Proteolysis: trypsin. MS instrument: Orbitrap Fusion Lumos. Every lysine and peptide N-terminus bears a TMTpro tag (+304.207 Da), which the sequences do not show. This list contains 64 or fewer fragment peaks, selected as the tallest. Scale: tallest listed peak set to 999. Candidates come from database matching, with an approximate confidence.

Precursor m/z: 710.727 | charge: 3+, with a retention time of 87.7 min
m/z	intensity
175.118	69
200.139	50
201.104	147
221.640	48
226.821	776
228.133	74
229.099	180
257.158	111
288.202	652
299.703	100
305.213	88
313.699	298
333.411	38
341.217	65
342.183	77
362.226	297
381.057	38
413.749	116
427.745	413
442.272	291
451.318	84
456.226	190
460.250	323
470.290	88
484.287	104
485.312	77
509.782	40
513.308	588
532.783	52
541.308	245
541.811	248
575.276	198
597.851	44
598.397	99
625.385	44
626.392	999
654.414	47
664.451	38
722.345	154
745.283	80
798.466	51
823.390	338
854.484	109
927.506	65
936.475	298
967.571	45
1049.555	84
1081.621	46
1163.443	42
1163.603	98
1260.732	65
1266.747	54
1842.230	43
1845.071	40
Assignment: HALPMINILTFDGDIR, very strong, 99%
Modifications: only the fixed ones
Neutral mass: 2129.159 Da
Fragment matches: 175.118 -> y1, 200.139 -> int(IN-CO), 201.104 -> int(PM-CO), 221.640 -> b1++, 228.133 -> int(IN), 229.099 -> int(PM), 257.158 -> b2++, 288.202 -> y2, 305.213 -> whole tag, 313.699 -> b3++, 341.217 -> int(INI), 342.183 -> int(LPM), 362.226 -> b4++, 427.745 -> b5++, 442.272 -> b1, 456.226 -> int(PMIN), 460.250 -> y4, 484.287 -> b6++, 485.312 -> a2, 513.308 -> b2, 541.308 -> b7++, 541.811 -> b7++ iso1, 575.276 -> y5, 597.851 -> b8++, 598.397 -> a3, 626.392 -> b3, 722.345 -> y6, 823.390 -> y7, 854.484 -> b5, 936.475 -> y8, 967.571 -> b6, 1049.555 -> y9, 1163.603 -> y10